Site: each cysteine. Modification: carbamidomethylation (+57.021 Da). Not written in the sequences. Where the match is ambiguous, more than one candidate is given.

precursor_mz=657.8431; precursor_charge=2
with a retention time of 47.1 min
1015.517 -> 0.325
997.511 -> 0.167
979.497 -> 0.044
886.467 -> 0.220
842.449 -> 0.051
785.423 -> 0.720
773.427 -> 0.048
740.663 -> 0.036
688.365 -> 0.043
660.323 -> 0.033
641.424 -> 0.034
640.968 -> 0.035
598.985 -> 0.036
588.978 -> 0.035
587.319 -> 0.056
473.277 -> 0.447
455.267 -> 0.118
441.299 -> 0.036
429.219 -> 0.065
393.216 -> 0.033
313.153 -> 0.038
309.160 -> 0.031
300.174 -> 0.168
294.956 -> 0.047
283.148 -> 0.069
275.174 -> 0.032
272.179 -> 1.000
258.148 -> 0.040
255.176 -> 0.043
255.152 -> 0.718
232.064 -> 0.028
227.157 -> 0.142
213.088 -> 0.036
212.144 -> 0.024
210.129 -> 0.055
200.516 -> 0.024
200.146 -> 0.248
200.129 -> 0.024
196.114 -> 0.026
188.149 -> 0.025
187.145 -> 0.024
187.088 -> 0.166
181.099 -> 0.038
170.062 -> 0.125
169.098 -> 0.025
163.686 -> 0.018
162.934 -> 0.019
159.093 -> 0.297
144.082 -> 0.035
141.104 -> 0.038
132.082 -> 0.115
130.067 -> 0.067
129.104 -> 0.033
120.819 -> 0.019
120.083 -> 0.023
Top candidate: WIETPTNPTQK
Posterior probability: 99%
Modified residues: none | Chemical formula: C59H91N15O19 | Calculated mass: 1313.6616 Da | Precursor mass error: +7.7 ppm | Order not fixed by the main ion series: W1-I2, P8-T9, Q10-K11
Peak assignments: 129.104 y1-H2O, 159.093 W immonium, 258.148 y2-NH3, 272.179 a2, 275.174 y2, 300.174 b2, 313.153 int. PTN, 393.216 y7++, 429.219 b3, 455.267 y4-H2O, 473.277 y4, 587.319 y5, 688.365 y6, 785.423 y7, 886.467 y8, 997.511 y9-H2O, 1015.517 y9

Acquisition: The biological material was derived from Homo sapiens. The technique used to fragment the peptides was HCD.